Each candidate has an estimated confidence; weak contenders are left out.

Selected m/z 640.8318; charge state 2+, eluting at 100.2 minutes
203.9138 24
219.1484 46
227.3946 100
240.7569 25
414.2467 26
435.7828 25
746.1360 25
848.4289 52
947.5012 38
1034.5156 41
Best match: VFSVGGDLVEMK 0.90
Mods: none | Molecular formula: C57H93N13O18S | Precursor error: +0.6 ppm | Bond coverage: 3 of 11 | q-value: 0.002
Peak labels:
a2 219.1484
y8 848.4289
y9 947.5012
y10 1034.5156

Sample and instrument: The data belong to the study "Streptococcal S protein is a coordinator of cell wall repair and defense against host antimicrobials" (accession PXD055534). Origin (species): Streptococcus pneumoniae D39. The study examines how the conserved streptococcal S protein (Ess) coordinates cell wall repair and modification in Streptococcus pneumoniae. Proteins interacting with the S protein were identified by GFP-Trap pull-down of a GFP-Ess fusion strain compared with a strain expressing GFP alone as a negative control, followed by LC-MS/MS. Sample details: strain: D39; material: cell lysate; medium: C+Y medium; time: exponential phase (OD600 0.2); extract: GFP-Trap pull-down. Peptides were produced with trypsin as the protease. Instrument used: Orbitrap Exploris 480.